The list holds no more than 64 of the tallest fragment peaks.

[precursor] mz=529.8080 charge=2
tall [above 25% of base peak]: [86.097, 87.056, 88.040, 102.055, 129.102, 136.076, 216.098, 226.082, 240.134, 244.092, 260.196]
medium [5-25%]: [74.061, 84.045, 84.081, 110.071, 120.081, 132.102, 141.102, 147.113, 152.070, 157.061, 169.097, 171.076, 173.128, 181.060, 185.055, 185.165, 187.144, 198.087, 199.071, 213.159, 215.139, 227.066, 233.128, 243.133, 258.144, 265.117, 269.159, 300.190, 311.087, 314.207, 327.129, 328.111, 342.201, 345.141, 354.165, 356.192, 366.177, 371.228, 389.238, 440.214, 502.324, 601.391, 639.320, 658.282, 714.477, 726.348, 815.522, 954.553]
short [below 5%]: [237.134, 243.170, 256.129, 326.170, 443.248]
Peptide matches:
#1 NETLVIEKL (confidence 0.99)
Chemical formula: C47H83N11O16
Calculated mass: 1057.6019 Da
Precursor mass error: -0.5 ppm
Bond coverage: 7 of 8
Protein: Ewing's tumor-associated antigen 1 (ETAA1, Q9NY74)
Organism: Homo sapiens
Measured neutral mass: 1057.601 Da
Residues the ladder does not order: N1-E2
Peak annotations: imm(T) (74.06); imm(E-H2O) (84.05); imm(K-NH3) (84.08); imm(L/I) (86.10); a_1 (87.06); imm(E) (102.06); y_1 (132.10); a_2 (216.10); b_2-H2O (226.08); b_2-NH3 (227.07); y_2-NH3 (243.17); b_2 (244.09); y_2 (260.20); internal-TLV (314.21); b_3-H2O (327.13); b_3-NH3 (328.11); internal-VIE (342.20); b_3 (345.14); y_3-H2O (371.23); y_3 (389.24); b_4-H2O (440.21); internal-ETLV (443.25); y_4 (502.32); y_5 (601.39); y_6 (714.48); y_7 (815.52)

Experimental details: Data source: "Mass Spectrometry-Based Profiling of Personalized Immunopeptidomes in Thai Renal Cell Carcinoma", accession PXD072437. The sample was obtained from Homo sapiens. Conditions of this sample: material: kidney tumour tissue; clinical group: renal cell carcinoma; extract: HLA class I immunopeptides (W6/32 immunoprecipitation); fraction: 4. Sample preparation did not include digestion with a protease. Recorded on Q Exactive HF.